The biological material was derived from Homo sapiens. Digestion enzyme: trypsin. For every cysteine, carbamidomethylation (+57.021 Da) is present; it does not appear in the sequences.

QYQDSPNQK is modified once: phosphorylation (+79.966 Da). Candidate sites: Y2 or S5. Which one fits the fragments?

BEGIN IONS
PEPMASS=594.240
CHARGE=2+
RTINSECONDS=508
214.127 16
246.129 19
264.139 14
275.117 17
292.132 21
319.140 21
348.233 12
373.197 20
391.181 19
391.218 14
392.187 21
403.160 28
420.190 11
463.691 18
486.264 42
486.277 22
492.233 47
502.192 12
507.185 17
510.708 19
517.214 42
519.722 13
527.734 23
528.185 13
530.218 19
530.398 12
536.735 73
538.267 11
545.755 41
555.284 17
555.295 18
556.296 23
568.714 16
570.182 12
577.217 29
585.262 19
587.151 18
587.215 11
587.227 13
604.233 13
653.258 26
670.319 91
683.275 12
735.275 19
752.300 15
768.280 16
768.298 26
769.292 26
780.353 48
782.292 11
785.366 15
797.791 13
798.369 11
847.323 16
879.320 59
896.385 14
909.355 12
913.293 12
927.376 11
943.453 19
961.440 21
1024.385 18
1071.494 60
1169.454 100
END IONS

The peptide is QYQDS[Phospho]PNQK, with the modification on S5. With the modification on S5 there is a fit to b2 at 292.132, y5 at 653.258 and y6 at 768.298; with it on Y2 there is not.

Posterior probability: 99%
Ions assigned: 670.319 y6-H3PO4, 879.320 y7-NH3, 486.264 y4, 517.214 b4-H2O, 403.160 b3-NH3, 653.258 y5, 768.298 y6, 392.187 a3, 961.440 y8-H3PO4, 292.132 b2, 530.218 y8++, 555.284 y5-H3PO4, 264.139 a2, 604.233 b5-H3PO4, 913.293 b7, 798.369 y7-H3PO4, 420.190 b3